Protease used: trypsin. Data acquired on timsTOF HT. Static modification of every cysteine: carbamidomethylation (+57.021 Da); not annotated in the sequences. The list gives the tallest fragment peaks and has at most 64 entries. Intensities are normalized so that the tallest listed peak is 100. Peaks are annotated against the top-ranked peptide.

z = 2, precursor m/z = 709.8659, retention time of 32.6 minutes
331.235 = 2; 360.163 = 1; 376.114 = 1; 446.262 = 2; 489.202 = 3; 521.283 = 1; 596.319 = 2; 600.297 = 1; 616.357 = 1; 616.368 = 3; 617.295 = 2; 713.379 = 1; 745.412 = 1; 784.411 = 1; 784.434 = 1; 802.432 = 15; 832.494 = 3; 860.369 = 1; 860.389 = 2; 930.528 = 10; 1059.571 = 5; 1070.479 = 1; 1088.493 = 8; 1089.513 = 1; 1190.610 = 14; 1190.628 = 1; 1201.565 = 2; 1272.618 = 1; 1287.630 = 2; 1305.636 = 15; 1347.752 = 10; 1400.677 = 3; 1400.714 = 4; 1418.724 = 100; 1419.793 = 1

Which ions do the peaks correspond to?
331.235	y(3)+
360.163	b(3)+
446.262	y(4)+
489.202	b(4)+
521.283	y(10)-H2O++
616.368	y(6)+
617.295	b(5)+
745.412	y(7)+
802.432	y(8)+
860.389	b(8)+
930.528	y(9)+
1059.571	y(10)+
1070.479	b(10)-H2O+
1088.493	b(10)+
1190.610	y(11)+
1272.618	b(12)+
1287.630	y(12)-H2O+
1305.636	y(12)+
1418.724	parent+

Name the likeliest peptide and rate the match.
IDMEKGEGLDLAK
Probability correct: 0.99
Next best: none found

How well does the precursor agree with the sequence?
The calculated m/z comes out at 709.8634, for an error of +3.5 ppm.

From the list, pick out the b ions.
b3, b4, b5, b8, b10 and b12.

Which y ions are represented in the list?
y3, y4, y6, y7, y8, y9, y10, y11 and y12.